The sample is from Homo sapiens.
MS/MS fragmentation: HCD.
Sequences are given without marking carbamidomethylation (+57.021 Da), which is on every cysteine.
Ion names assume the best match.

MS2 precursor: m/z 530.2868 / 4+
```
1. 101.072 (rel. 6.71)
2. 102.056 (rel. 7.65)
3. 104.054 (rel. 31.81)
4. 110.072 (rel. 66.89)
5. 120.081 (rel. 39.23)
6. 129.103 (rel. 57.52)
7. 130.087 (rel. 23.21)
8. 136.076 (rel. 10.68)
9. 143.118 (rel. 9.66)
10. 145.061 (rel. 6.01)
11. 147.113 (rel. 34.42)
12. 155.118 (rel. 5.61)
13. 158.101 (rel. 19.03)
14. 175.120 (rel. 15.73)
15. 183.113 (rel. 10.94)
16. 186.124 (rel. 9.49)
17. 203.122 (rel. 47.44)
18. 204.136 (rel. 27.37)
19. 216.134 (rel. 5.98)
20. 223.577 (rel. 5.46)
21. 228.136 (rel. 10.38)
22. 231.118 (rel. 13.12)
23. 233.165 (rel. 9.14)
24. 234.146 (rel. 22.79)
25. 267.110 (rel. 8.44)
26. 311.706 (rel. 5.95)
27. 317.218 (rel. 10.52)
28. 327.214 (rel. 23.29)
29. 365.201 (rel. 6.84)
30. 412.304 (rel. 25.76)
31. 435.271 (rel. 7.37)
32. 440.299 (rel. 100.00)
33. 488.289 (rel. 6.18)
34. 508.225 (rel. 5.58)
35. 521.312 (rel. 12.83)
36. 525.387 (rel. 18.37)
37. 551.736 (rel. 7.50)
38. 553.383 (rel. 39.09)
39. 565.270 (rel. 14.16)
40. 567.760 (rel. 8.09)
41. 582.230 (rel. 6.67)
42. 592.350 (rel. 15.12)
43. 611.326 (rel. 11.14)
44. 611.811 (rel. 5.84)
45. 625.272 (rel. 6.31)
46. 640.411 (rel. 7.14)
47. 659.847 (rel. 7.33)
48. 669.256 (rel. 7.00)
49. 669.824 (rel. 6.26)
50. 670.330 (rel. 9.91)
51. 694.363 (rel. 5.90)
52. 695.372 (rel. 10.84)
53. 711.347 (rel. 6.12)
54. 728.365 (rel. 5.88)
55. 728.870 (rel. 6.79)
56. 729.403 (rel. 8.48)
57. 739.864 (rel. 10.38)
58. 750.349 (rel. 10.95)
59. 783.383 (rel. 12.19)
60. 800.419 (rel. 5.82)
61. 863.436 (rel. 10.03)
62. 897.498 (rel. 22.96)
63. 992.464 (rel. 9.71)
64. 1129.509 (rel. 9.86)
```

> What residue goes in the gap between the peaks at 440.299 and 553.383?
Subtraction gives 113.084, which matches the residue mass of leucine or isoleucine (L/I) (113.084).

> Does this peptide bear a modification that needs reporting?
No modifications to list.

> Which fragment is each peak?
102.056 immonium E; 110.072 immonium H; 120.081 immonium F; 129.103 y1-H2O; 130.087 y1-NH3; 145.061 int(SG); 147.113 y1; 186.124 y2-H2O; 204.136 y2; 267.110 int(HE); 311.706 b6-H2O^2+; 317.218 y3; 327.214 b3; 365.201 y7^2+; 412.304 a4; 440.299 b4; 521.312 y5; 525.387 a5; 553.383 b5; 592.350 y6; 611.326 b13^2+; 640.411 b6; 659.847 b14^2+; 695.372 b15^2+; 711.347 y15^2+; 729.403 y7; 739.864 y16^2+; 783.383 y17^2+; 897.498 y9

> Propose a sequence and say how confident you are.
RVALLSGGGSGHEPAHAGFIGK
Assignment confidence: 99%
Runners-up: -